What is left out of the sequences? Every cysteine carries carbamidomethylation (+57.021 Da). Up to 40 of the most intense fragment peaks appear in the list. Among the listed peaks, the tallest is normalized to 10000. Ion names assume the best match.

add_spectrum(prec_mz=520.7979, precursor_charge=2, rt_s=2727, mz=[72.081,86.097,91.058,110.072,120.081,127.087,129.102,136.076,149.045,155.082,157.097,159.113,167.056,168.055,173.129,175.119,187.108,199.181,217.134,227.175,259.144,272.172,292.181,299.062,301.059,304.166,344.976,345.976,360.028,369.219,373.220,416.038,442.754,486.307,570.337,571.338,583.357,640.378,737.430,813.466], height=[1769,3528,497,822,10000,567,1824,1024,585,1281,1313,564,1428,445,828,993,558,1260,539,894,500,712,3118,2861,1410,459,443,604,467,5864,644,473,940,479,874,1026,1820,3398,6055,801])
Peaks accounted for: 72.081 -> imm(V), 86.097 -> imm(L/I), 120.081 -> imm(F), 127.087 -> internal PG-CO, 129.102 -> a2, 155.082 -> internal PG, 157.097 -> b2, 175.119 -> y1, 272.172 -> y2, 292.181 -> y5++, 304.166 -> b3, 369.219 -> y7++, 373.220 -> y3, 442.754 -> y8++, 486.307 -> y4, 583.357 -> y5, 640.378 -> y6, 737.430 -> y7
Top candidate: GVFPGPLTPR, probability 99%
Calculated monoisotopic mass: 1039.5815 Da
Explained intensity: 70%
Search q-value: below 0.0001
From protein: Penicillin-binding protein (FRAAL0627, Q0RT02)

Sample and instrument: The sample was obtained from Frankia alni ACN14a. Conditions of this sample: strain: ACN14a. Protein cleavage by trypsin. The instrument used was Q Exactive.